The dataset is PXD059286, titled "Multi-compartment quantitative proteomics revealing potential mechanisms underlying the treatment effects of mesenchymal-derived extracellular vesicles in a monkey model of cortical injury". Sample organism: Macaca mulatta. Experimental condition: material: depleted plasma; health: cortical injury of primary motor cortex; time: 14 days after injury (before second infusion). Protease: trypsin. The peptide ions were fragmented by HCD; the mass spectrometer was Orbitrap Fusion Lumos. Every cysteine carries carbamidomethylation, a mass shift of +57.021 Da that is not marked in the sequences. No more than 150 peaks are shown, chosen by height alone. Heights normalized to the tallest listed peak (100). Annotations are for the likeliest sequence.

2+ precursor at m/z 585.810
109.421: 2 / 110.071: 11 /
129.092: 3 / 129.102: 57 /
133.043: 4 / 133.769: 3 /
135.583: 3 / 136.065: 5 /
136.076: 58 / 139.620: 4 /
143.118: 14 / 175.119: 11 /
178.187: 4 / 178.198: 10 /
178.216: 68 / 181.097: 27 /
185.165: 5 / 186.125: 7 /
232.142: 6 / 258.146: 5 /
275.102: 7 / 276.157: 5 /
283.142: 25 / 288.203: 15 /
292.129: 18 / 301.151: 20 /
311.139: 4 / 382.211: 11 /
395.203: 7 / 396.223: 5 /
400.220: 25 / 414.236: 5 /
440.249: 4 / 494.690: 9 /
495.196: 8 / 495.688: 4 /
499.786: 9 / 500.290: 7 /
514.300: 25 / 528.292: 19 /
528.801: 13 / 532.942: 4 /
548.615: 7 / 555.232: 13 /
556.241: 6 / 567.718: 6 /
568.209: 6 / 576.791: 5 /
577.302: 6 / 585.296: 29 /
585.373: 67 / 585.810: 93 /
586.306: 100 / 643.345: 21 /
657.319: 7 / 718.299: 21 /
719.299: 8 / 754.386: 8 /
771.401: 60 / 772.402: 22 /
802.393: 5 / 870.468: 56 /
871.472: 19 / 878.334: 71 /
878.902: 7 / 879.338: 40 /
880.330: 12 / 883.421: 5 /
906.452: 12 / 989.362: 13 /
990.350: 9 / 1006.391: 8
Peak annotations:
mz,ion
175.119,y1
283.142,b3-H2O
288.203,y2
301.151,b3
382.211,b4-H2O
400.220,b4
499.786,y8++
500.290,y8++ iso1
514.300,y4
528.292,y9++
577.302,parent-NH3++
585.810,parent++
643.345,y5
657.319,b6
771.401,y6
772.402,y6 iso1
870.468,y7
871.472,y7 iso1
883.421,b8
Peptide call: DGKVQEPELR - 99%
Formula: C49H83N15O18 | Calculated monoisotopic mass: 1169.6041 Da | Share of listed intensity explained: 35% | Cleavages seen: 8 of 9 | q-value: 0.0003
Probable co-eluting peptide: YQCYCYGR (2+, m/z 585.23): y2 232.142, b2 292.129, y3 395.203, y4 555.232, y5 718.299, y6 878.334, y7 1006.391